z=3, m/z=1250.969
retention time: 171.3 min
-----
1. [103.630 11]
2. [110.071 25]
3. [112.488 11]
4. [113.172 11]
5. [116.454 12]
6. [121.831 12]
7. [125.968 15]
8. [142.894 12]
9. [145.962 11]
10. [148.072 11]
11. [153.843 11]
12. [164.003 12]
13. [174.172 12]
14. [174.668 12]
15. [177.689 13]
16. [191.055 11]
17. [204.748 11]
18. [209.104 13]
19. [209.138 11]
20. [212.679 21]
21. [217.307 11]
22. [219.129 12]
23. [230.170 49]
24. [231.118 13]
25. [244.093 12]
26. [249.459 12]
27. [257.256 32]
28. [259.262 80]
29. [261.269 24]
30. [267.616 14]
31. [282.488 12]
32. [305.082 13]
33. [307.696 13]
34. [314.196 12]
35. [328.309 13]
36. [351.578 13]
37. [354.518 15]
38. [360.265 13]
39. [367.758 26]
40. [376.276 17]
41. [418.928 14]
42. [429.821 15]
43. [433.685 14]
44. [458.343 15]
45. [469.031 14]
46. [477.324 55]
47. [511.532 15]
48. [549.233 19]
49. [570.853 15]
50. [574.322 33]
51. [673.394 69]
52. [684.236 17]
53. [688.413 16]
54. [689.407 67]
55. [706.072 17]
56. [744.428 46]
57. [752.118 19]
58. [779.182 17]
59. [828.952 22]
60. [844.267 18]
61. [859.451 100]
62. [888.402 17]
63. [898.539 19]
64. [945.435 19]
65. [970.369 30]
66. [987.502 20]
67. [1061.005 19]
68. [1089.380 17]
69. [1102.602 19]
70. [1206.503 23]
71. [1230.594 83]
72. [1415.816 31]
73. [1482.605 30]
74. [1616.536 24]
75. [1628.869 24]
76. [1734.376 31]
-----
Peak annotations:
376.276: y1
477.324: y2
689.407: y4
574.322: b4
673.394: b5
744.428: b6
859.451: b7
987.502: b8
1230.594: b10
110.071: Imm-H
230.170: whole tag
Top candidate: (tmt)-GVGMVADQENPLVMNVLHASSTAYSFNPDTK(tmt)
How sure: highly likely, 90%
Molecular formula: C158[13C]8H262N40[15N]2O52S2 | Calculated monoisotopic mass: 3749.8799 Da | Backbone bonds with an ion: 9 of 30 | Precursor neutral mass: 3749.885 Da

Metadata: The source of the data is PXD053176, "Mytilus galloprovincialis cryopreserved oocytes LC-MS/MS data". The sample material stems from Mytilus galloprovincialis. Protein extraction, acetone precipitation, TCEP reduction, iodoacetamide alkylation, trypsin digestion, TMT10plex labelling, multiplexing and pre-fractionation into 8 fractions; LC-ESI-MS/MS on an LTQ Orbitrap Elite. Conditions of this sample: material: oocytes; multiplexed conditions: seawater control, DMSO 1.5 M, ethylene glycol 1.5 M, each cryoprotectant with flash freezing or monitored slow freezing; fraction: 6. The protease used was trypsin. These spectra were measured on LTQ Orbitrap Elite.